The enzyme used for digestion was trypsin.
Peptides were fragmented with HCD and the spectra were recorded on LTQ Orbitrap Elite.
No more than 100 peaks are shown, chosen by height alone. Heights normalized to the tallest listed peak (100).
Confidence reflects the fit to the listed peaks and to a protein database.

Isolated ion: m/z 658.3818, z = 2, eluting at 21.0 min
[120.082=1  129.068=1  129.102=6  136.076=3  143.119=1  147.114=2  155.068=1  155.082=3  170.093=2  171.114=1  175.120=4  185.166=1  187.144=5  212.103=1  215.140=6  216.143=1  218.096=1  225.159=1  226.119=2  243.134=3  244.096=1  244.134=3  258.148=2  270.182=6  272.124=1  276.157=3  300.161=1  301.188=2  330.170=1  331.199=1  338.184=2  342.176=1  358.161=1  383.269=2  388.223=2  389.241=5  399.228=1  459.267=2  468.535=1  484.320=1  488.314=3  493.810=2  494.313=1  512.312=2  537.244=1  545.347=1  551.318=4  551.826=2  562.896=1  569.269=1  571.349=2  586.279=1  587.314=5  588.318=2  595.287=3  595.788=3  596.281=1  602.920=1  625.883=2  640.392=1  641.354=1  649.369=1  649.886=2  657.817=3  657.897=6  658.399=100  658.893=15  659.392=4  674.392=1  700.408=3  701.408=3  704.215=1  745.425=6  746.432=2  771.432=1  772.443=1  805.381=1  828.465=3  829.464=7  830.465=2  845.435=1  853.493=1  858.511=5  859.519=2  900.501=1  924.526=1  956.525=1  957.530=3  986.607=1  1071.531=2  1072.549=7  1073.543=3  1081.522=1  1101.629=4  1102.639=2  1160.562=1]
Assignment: TIDKLAELKER
Probability: 99%
Modifications: none; Calculated mass: 1314.7507 Da; Mass error: -1.3 ppm; Intensity explained: 17%; Backbone bonds with an ion: 7 of 10; Order not fixed by the main ion series: T1-I2, L8-E10
Identified fragments:
ion	m/z
y1	175.120
y4	545.347
y5	674.392
y6	745.425
y7	858.511
y8	986.607
y8^2	493.810
y9	1101.629
y9^2	551.318
b2	215.140
b3	330.170
b5	571.349
b7	771.432
a2	187.144
parent-18^2	649.369
parent-17^2	649.886
b2 M+1	216.143
y8^2 M+1	494.313
y6 M+1	746.432
y7 M+1	859.519
y9 M+1	1102.639